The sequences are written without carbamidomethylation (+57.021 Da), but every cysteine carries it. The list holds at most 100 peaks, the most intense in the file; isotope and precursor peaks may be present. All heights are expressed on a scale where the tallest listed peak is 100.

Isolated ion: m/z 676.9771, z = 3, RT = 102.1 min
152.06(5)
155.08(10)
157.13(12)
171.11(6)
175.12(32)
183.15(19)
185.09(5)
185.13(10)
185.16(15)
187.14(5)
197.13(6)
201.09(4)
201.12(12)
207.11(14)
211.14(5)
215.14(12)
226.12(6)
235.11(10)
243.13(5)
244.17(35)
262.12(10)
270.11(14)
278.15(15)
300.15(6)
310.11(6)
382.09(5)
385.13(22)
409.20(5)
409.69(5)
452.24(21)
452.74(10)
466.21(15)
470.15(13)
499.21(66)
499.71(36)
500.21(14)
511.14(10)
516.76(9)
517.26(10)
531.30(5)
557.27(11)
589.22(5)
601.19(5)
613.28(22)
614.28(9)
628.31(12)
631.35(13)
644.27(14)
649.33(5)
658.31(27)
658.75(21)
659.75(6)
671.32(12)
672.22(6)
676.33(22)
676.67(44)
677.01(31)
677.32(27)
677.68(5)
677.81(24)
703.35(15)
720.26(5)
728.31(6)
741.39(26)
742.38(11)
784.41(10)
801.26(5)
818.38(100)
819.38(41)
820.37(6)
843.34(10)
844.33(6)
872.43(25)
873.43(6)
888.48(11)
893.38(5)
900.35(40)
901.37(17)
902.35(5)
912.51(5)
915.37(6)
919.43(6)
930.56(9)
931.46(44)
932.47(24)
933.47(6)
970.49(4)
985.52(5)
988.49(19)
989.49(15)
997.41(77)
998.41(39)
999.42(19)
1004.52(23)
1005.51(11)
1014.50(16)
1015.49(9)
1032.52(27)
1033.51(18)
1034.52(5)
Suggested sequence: FNIRGDDLTPGDDFGMMK
Chance of being right: 99%
Mods: none
Calculated mass: 2027.9081 Da
Backbone bonds with an ion: 13 of 17
Source protein: UvrABC system protein C (uvrC, Q5LMC7)
Location: 437-454
Protein's organism: Ruegeria pomeroyi
Neutral mass: 2027.909 Da
Order not shown by the fragments: F1-N2, I3-R4, G5-D6, M17-K18
Assigned peaks: 262.12 (b2+), 270.11 (internal PGD), 278.15 (y2+), 385.13 (internal PGDD), 409.20 (y3+), 409.69 (b7++), 466.21 (y4+), 499.21 (y9++), 499.71 (y9++ 13C), 500.21 (y9++ 13C2), 516.76 (b9++), 517.26 (b9++ 13C), 531.30 (b4+), 613.28 (y5+), 614.28 (y5+ 13C), 703.35 (b6+), 728.31 (y6+), 818.38 (b7+), 819.38 (b7+ 13C), 843.34 (y7+), 900.35 (y8+), 931.46 (b8+), 997.41 (y9+), 998.41 (y9+ 13C), 999.42 (y9+ 13C2), 1004.52 (a9+), 1005.51 (a9+ 13C), 1014.50 (b9-H2O+), 1032.52 (b9+), 1033.51 (b9+ 13C), 1034.52 (b9+ 13C2)

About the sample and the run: The study covers Alteromonas macleodii and Ruegeria pomeroyi DSS-3. Sample details: strain: DSS-3; material: cells; medium: acetate. Enzyme used for proteolysis: trypsin. Mass spectrometer: Orbitrap Fusion.